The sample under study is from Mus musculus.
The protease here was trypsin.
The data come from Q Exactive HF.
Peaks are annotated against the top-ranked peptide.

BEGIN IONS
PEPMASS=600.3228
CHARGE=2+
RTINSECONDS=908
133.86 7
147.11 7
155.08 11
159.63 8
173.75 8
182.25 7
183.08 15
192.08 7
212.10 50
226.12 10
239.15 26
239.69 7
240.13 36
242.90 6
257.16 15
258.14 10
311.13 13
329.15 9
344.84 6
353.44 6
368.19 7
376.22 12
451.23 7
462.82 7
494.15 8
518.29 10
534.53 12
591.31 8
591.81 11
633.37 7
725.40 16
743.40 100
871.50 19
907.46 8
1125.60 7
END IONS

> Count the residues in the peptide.
11 residues.

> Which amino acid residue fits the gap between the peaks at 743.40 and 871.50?
The spacing of 128.10 matches lysine (K), whose residue mass is 128.09.

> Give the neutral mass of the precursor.
1198.631 Da. Working: subtract the proton mass 1.00728 from the m/z, then multiply by 2.

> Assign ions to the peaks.
147.11 → y1
376.22 → y3
518.29 → y5
743.40 → y7
871.50 → y8
329.15 → b3
257.16 → y2-18
258.14 → y2-17
725.40 → y7-18
183.08 → b2-18
311.13 → b3-18
368.19 → b7-18^2
907.46 → b9-18
591.31 → precursor-18^2
591.81 → precursor-17^2
226.12 → int(PQ)

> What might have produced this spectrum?
EAQKPQAATQK - confident, 99%

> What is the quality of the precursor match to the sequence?
We calculate m/z 600.3226, so the error is +0.4 ppm.

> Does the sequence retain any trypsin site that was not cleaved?
It has none.